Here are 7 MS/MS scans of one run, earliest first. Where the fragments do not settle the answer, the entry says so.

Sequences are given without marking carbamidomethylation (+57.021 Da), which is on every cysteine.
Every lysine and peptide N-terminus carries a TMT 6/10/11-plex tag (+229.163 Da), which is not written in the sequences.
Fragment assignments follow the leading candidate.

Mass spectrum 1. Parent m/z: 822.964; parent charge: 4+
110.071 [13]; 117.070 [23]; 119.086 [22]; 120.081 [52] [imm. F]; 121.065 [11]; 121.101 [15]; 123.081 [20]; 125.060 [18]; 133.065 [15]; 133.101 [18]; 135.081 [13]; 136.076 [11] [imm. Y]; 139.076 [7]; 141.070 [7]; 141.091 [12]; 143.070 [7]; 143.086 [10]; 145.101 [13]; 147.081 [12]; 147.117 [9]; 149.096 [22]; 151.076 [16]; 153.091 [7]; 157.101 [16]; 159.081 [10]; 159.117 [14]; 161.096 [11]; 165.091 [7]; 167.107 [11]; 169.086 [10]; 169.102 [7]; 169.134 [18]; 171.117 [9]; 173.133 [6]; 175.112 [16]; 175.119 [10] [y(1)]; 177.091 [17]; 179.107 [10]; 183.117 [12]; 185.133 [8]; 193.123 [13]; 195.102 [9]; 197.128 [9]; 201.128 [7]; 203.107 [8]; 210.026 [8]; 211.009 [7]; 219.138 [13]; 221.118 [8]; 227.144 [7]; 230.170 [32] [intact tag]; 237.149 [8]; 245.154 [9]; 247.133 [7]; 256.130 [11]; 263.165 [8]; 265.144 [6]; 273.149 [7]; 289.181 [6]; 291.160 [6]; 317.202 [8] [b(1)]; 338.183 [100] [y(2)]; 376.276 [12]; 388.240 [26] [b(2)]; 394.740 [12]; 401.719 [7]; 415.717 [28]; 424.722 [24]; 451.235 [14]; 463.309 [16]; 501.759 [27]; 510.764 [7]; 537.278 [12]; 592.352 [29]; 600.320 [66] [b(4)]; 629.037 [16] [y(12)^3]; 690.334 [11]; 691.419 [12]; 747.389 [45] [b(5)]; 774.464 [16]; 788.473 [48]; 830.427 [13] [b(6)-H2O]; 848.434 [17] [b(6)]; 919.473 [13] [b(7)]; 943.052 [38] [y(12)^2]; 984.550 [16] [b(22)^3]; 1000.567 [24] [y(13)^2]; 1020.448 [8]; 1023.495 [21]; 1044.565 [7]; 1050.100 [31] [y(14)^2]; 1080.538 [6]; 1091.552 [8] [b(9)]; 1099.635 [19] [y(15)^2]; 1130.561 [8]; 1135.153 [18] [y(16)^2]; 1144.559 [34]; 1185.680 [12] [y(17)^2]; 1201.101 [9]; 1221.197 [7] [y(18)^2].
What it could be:
#1 SAPDFTATAVVDGAFKEIKLSDYR (firm)
PTMs: only the fixed ones
Explained intensity: 37%
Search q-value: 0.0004
Precursor neutral mass: 3287.827 Da
Order not fixed by the main ion series: P3-D4, G13-D22

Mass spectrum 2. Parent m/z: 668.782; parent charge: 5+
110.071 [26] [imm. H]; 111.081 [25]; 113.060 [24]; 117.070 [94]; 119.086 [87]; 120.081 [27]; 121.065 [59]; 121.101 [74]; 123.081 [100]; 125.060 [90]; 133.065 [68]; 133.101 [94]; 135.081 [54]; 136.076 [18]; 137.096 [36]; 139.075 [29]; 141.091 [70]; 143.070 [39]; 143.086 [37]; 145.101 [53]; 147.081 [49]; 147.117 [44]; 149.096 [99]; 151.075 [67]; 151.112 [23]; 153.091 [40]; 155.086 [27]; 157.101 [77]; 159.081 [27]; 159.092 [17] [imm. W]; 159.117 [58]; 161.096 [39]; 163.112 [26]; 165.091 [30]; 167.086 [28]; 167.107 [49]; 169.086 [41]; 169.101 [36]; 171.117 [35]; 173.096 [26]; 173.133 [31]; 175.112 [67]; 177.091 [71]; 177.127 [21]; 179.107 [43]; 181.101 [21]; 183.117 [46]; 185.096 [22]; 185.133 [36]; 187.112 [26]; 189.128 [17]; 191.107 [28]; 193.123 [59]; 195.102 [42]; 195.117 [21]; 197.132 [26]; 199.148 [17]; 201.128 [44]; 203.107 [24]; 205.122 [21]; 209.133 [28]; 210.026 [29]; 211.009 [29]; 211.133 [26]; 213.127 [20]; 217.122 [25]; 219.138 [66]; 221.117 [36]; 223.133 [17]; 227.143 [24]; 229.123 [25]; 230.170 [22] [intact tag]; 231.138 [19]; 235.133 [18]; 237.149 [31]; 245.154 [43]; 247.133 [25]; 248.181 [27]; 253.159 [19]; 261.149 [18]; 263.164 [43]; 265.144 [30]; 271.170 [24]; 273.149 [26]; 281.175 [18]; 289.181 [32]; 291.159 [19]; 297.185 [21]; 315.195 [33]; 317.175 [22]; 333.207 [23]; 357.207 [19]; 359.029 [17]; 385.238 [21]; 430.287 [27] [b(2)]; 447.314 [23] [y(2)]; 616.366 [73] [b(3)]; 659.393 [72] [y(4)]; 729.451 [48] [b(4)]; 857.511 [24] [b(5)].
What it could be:
#1 VTWIQVSTMEELLDLKAQHPDAK (good)
PTMs: only the fixed ones
Explained intensity: 9%
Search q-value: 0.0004
Precursor neutral mass: 3338.874 Da
Order not fixed by the main ion series: V1-T2, V6-H19, P20-D21, A22-K23

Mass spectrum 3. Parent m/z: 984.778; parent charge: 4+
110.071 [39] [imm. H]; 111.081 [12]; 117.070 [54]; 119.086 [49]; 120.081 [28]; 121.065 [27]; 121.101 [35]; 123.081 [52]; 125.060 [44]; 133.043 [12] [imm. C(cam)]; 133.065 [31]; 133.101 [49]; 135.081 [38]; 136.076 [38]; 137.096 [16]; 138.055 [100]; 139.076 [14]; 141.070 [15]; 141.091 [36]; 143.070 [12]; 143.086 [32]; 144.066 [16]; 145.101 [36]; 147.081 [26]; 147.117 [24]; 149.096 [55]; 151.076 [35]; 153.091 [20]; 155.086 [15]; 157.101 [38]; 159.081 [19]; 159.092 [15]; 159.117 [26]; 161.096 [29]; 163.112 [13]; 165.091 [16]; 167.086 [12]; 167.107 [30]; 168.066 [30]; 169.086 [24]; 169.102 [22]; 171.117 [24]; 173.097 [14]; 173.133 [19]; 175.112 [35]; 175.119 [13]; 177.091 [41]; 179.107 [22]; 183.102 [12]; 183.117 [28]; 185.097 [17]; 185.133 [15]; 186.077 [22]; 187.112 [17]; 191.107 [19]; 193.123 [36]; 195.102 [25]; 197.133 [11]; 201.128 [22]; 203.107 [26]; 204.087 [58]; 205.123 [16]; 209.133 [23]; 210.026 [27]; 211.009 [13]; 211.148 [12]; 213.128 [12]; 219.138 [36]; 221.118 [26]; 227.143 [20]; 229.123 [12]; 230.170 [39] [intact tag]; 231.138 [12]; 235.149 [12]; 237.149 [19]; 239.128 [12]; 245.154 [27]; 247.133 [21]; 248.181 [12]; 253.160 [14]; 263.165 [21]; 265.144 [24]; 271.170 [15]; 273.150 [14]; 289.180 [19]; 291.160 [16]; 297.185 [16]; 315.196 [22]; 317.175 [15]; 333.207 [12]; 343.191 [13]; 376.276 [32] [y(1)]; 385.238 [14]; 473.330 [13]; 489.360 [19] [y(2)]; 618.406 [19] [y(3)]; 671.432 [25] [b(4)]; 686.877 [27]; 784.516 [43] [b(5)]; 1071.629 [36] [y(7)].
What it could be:
#1 QLSLISGCGNLAEAVEGAVHIQECVPENLELK (tentative)
Precursor neutral mass: 3935.083 Da

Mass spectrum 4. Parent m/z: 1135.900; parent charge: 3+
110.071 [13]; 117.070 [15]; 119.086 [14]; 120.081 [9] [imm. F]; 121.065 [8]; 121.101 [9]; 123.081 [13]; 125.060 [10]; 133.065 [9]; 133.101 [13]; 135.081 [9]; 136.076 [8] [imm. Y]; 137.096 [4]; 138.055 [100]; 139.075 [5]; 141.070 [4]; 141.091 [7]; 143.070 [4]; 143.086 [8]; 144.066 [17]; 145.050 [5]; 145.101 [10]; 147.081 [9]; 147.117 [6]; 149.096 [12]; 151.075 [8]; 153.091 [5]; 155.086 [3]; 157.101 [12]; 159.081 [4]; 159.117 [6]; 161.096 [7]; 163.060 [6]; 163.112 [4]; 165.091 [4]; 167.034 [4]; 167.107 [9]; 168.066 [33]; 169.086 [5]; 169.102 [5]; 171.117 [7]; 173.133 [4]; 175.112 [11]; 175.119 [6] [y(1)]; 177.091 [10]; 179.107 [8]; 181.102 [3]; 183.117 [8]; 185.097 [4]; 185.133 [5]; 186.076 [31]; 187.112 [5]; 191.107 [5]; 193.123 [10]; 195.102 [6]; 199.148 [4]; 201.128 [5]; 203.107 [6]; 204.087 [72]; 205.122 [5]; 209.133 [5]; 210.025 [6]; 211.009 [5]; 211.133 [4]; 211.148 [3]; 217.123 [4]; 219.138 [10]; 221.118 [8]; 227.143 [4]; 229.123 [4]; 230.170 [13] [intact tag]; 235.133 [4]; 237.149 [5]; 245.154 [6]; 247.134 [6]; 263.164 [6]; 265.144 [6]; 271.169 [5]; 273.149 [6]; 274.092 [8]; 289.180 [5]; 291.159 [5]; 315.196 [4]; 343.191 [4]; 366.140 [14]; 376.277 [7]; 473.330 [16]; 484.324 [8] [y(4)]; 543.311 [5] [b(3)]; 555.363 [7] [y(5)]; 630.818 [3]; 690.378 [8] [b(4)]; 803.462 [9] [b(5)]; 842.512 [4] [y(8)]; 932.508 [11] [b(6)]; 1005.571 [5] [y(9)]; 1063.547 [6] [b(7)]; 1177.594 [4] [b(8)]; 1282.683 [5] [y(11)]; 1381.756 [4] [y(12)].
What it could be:
#1 NQAFIEMNTEEAANTMVNYYTSVAPVLR (good)
PTMs: only the fixed ones
Explained intensity: 13%
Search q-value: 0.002
Precursor neutral mass: 3404.678 Da
Order not fixed by the main ion series: N1-A3, T9-M16, N18-Y19, T21-V23, P25-L27

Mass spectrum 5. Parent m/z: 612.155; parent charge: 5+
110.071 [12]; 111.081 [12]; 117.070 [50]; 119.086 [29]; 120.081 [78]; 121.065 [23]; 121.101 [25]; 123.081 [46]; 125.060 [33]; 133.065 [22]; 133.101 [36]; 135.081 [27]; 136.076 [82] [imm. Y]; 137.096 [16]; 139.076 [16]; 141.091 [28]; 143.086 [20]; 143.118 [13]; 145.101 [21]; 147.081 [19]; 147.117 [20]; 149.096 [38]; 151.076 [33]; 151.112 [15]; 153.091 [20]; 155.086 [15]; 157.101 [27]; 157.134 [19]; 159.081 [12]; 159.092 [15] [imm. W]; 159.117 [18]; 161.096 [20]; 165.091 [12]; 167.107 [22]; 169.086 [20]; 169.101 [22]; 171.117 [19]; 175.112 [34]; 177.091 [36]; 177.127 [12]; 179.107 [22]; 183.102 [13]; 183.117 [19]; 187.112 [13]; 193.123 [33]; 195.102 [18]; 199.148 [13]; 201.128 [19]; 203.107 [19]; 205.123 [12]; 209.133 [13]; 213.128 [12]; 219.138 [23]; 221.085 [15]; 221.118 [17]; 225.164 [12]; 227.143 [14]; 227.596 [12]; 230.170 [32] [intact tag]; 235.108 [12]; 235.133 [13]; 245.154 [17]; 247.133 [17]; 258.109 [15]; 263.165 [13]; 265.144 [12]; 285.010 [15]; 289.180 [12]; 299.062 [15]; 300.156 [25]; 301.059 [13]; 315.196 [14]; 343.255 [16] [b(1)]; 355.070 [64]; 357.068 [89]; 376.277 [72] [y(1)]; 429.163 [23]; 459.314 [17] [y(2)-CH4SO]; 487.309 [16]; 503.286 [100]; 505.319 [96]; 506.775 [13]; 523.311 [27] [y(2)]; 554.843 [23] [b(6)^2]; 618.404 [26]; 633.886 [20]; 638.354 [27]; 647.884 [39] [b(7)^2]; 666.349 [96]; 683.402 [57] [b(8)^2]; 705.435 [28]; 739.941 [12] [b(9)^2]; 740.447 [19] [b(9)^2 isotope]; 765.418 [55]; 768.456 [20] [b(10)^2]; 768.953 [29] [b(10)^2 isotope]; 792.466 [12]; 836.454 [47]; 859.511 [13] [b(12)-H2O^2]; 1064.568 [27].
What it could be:
#1 LKGYTSWAIGLSVADLAESIM[+15.9949]K (good)
PTMs: oxidation on M21
Explained intensity: 18%
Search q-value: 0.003
Precursor neutral mass: 3055.739 Da
Order not fixed by the main ion series: K2-S6, L11-I20

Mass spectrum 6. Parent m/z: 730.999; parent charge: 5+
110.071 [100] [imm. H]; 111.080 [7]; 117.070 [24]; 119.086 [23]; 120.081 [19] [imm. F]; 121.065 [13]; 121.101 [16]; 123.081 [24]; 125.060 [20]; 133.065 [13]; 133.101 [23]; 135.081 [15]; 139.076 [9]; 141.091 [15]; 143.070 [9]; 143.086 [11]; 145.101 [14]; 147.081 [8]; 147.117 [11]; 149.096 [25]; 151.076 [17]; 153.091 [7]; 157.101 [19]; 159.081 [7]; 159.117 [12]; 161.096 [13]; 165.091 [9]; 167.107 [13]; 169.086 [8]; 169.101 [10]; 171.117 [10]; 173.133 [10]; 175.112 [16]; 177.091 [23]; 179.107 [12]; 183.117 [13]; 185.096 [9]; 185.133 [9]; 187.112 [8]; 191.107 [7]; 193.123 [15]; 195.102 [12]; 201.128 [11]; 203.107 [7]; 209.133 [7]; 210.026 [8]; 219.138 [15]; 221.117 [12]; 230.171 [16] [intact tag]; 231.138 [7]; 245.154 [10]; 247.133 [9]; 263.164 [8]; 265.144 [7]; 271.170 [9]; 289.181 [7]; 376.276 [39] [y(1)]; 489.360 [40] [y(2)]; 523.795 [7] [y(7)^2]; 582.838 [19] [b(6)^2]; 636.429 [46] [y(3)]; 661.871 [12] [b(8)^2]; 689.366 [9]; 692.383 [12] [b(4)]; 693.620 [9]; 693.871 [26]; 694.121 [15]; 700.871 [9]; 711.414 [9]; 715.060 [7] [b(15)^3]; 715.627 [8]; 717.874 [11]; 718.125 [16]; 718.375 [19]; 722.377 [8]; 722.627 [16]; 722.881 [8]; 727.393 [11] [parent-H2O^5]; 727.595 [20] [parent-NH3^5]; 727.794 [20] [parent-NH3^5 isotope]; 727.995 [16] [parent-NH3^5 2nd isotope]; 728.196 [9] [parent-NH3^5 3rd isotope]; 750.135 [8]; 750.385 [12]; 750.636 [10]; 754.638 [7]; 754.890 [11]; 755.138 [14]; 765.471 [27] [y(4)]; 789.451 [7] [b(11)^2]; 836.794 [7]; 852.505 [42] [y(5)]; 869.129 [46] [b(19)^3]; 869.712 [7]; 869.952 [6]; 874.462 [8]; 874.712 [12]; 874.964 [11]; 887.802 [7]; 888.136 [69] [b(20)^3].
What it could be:
#1 FISDKDASVVGFFRDLFSDGHSEFLK (firm)
PTMs: only the fixed ones
Explained intensity: 38%
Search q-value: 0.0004
Precursor neutral mass: 3649.959 Da
Order not fixed by the main ion series: F1-D4, K5-D6, A7-S8, V9-G11, F12-D15, L16-D19

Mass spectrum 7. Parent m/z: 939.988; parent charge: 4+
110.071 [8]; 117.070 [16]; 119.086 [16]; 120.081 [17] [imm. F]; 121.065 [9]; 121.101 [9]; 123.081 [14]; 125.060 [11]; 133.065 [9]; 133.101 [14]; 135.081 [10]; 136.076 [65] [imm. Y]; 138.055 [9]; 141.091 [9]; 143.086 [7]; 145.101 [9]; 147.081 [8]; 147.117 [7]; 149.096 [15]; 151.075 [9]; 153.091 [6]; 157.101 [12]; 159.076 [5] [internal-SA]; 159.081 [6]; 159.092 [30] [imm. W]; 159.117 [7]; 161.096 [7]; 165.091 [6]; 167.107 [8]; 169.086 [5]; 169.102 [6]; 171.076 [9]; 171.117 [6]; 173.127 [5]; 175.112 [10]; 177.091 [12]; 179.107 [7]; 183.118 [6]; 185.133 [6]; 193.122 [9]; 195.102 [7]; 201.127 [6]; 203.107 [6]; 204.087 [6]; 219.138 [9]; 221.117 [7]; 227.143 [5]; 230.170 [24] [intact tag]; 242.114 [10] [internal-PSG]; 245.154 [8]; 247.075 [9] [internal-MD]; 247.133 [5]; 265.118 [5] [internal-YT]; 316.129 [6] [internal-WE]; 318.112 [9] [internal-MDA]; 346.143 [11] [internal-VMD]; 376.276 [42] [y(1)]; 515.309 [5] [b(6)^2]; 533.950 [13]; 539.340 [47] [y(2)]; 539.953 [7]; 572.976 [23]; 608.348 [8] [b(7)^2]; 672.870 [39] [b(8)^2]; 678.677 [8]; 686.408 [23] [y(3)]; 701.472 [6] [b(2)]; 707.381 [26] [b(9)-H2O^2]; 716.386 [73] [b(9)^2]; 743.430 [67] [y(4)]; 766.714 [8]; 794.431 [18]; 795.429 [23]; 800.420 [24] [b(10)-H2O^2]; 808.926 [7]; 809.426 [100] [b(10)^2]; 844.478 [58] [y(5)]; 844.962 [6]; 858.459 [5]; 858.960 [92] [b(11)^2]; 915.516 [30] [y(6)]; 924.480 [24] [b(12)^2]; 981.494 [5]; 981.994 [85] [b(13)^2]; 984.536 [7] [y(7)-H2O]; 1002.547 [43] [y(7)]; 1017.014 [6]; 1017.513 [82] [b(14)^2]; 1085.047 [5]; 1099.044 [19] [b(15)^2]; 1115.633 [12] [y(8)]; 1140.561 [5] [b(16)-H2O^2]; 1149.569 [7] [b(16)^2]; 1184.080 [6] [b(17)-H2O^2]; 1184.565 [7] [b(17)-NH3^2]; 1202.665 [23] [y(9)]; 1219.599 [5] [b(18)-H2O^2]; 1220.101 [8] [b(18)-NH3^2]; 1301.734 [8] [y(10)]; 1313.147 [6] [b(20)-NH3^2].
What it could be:
#1 KNPSGSWESWVMDAYTSAVSLSATGFYK (firm)
PTMs: only the fixed ones
Explained intensity: 70%
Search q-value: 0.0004
Precursor neutral mass: 3755.923 Da
Order not fixed by the main ion series: K1-N2, P3-S6, S17-A18

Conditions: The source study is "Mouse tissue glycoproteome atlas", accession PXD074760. Organism of origin: Mus musculus. This study builds a tissue-resolved N-glycoproteome and proteome atlas of adult male and female C57BL/6N mice across 19 tissues to find sex-linked glycosylation differences. For each tissue, digests from five male and five female mice plus a pooled reference were TMT11plex-labelled, then analysed as HILIC-enriched glycopeptide and unenriched peptide fractions. RIPA lysis, acetone precipitation, reduction/alkylation, trypsin digestion, TMT11plex labelling per tissue (5 male, 5 female, pooled reference), ZIC-HILIC glycopeptide enrichment; nanoLC on Aurora column, Orbitrap Exploris 240, positive DDA, stepped HCD for glycopeptides. Recorded for this sample: strain: C57BL/6N; material: small intestine; extract: glycopeptide enriched (ZIC-HILIC); sex: 5 male and 5 female mice plus pooled reference in one TMT set. The protease used was trypsin. Which instrument and fragmentation? Orbitrap Exploris 240 and HCD.